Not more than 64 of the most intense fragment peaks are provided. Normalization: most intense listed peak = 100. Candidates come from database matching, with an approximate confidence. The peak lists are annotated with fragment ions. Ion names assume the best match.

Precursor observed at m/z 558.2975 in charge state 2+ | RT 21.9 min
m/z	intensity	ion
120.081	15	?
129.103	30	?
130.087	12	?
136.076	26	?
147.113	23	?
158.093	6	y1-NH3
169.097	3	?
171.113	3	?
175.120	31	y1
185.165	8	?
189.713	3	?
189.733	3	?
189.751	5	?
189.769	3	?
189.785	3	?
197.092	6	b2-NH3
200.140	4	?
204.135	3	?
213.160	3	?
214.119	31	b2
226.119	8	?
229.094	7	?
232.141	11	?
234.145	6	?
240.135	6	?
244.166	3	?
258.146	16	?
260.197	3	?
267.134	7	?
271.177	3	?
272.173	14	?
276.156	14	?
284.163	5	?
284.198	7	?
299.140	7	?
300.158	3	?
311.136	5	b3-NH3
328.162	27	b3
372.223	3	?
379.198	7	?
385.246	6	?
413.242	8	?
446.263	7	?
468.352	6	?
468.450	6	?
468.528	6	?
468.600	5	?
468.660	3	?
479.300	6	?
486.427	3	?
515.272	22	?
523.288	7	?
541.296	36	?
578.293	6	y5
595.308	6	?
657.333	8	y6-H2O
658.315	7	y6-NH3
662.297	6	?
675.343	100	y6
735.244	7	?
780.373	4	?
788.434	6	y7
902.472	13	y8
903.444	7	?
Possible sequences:
* VNNIPSQSTR (prob. 99%)
Chemical formula: C45H78N16O17; Monoisotopic mass: 1114.5731 Da; Matched intensity: 36%; Cleavages seen: 5 of 9; Taxon: Homo sapiens; Stretches of unproven order: V1-N2, S6-T9

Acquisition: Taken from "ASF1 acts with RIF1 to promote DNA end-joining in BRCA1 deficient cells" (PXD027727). Species sampled: Homo sapiens. Experimental condition: strain: HEK293T; material: cells; genotype: SFB tag knock-in at endogenous RIF1 N-terminus; treatment: bait: SFB-RIF1; extract: soluble fraction, tandem affinity purification. Peptides were generated by digestion with trypsin. Data were collected with HCD fragmentation on Q Exactive HF.